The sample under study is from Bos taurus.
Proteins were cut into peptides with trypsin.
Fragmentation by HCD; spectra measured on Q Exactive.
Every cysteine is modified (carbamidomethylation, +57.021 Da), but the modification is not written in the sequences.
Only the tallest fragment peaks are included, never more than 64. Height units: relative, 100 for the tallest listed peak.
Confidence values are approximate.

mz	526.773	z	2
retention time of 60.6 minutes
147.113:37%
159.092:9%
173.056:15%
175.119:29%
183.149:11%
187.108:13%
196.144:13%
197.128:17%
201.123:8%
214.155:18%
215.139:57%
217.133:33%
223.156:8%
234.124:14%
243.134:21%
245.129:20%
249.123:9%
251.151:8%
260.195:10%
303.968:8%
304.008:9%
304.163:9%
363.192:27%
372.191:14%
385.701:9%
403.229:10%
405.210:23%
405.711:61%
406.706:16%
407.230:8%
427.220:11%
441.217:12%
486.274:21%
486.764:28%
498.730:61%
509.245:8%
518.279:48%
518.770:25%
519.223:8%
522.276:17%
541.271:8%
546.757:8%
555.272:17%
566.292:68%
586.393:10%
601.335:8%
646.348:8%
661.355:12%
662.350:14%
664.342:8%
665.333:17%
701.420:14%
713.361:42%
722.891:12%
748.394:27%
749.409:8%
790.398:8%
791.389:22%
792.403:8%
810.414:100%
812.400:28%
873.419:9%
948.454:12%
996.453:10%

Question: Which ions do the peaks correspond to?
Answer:
y1	175.119
y2	304.163
y3	403.229
y4	566.292
y5	713.361
y6	810.414
y6(2+)	405.711
b2	243.134
y6-H2O	792.403
a2	215.139

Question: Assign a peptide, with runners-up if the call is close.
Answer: LEPFYVER, confident

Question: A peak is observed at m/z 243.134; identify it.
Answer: m/z 243.134 is identified as b2, representing the first 2 residues (LE), charge 1+.